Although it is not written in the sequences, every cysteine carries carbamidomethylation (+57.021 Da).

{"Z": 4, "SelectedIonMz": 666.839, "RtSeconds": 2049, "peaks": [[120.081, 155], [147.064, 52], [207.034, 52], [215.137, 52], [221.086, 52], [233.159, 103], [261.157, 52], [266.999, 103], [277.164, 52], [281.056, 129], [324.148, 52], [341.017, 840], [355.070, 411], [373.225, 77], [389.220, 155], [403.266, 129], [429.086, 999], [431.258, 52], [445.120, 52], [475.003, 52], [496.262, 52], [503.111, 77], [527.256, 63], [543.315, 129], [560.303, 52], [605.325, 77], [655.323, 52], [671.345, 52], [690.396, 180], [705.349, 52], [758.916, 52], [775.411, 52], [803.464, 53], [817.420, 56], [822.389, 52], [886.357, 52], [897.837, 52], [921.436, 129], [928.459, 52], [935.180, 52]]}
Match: ATHPIATNDTLTEYDAFLFGIPTR [good]
Mods: none | Intensity explained: 17% | Bond coverage: 6 of 23 | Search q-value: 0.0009 | Stretches of unproven order: A1-D9, T10-D15, A16-F17, G20-I21, P22-R24
Peak identities: 373.225 = y3, 543.315 = y5, 690.396 = y6, 803.464 = y7, 921.436 = b9, 822.389 = b15^2, 560.303 = y10-NH3^2, 120.081 = F immonium

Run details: Experimental condition: organism: Schwanniomyces etchellsii; strain: CECT 11406; material: yeast cells. The digestion used trypsin. The instrument used was TripleTOF 6600+.